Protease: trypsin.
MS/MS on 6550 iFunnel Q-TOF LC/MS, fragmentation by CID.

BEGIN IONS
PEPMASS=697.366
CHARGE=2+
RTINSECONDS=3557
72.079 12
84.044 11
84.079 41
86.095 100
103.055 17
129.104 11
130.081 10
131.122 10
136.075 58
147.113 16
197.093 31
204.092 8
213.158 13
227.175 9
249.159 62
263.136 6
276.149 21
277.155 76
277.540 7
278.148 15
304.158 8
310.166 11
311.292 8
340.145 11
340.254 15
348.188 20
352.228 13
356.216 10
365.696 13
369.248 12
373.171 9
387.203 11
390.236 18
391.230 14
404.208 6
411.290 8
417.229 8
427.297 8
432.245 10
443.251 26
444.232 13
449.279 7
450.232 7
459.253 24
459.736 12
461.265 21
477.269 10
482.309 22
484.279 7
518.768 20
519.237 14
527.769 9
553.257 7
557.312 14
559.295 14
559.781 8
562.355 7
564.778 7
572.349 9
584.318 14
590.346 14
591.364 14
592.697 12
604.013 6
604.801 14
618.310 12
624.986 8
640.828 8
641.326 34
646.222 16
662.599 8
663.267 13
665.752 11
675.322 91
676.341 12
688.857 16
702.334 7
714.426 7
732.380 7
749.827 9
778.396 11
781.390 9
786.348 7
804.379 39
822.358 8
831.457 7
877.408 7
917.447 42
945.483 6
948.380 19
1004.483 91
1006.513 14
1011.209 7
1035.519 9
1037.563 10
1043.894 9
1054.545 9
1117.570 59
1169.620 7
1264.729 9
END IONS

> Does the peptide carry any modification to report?
No, nothing to report.

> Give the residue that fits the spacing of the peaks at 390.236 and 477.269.
The observed gap, 87.033, agrees with the residue mass of serine (S), 87.032.

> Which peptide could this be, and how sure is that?
LYISLEGVDQEK (99%)

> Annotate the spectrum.
imm. V = 72.079, imm. E-H2O = 84.044, imm. K-NH3 = 84.079, imm. L/I = 86.095, imm. Y = 136.075, y1 = 147.113, a2 = 249.159, b2 = 277.155, b3 = 390.236, y3 = 404.208, int ISLE = 443.251, y8-H2O++ = 450.232, b4-H2O = 459.253, b4 = 477.269, y4 = 519.237, y10++ = 559.295, a5 = 562.355, b5-H2O = 572.349, b5 = 590.346, y5 = 618.310, y11++ = 640.828, y6 = 675.322, parent-NH3++ = 688.857, y7-H2O = 786.348, y7 = 804.379, y8 = 917.447, y9 = 1004.483, y10 = 1117.570

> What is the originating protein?
Calcyclin-binding protein (L484_021659, W9S6M3, Morus notabilis), residues 84 to 95.

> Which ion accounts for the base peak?
m/z 86.095, ion imm. L/I, the immonium ion of leucine or isoleucine.

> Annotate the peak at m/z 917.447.
m/z 917.447 is identified as y8, representing the last 8 residues (LEGVDQEK), charge 1+.